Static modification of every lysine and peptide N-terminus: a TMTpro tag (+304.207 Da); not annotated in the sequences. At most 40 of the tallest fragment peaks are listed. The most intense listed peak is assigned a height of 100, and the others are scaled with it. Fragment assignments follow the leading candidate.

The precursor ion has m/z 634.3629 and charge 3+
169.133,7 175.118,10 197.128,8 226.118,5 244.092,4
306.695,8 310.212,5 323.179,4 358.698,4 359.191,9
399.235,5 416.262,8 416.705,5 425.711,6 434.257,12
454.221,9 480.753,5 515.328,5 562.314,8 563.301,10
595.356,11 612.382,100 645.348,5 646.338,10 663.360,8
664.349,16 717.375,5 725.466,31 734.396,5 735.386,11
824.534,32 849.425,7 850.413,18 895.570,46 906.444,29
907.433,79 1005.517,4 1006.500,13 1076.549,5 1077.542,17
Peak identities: 612.38 [y5]; 907.43 [b6]; 895.57 [y8]; 824.53 [y7]; 725.47 [y6]; 850.41 [b5]; 1077.54 [b8]; 664.35 [b3]; 1006.50 [b7]; 434.26 [b1]; 595.36 [y5-NH3]; 735.39 [b4]; 563.30 [b2]; 646.34 [b3-H2O]; 175.12 [y1]; 416.26 [y3]; 197.13 [int. PV]; 306.70 [y5²⁺]; 169.13 [int. PV-CO]; 515.33 [y4]; 717.38 [b4-H2O]; 399.24 [y3-NH3]; 310.21 [int. VIP]; 244.09 [int. ADG]
Possible sequences:
1. EQ[+0.9840]TADGVAVIPVLQR: 0.95
Mods: deamidation on Q2 | Chemical formula: C77[13C]7H142N20[15N]2O27 | Calculated mass: 1900.0590 Da | Precursor mass error: +4.1 ppm | Cleavages seen: 13 of 14 | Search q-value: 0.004 | Source protein: ADP-sugar pyrophosphatase (NUDT5, Q9UKK9) | Protein positions: 56-70

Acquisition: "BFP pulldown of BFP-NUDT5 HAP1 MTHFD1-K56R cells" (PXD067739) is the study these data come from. In terms of species, the sample is from Homo sapiens. BFP immunoprecipitation, FASP digestion, TMT labelling, pooling, high-pH fractionation into six fractions; nanoLC C18 30 min gradient on Orbitrap Fusion Lumos, DDA with HCD MS2 and a targeted inclusion list. Sample conditions: strain: HAP1; material: cells; genotype: MTHFD1 K56R; extract: BFP pulldown. Enzymatic digestion was performed using trypsin. Peptides were fragmented with HCD and the spectra were recorded on Orbitrap Fusion Lumos.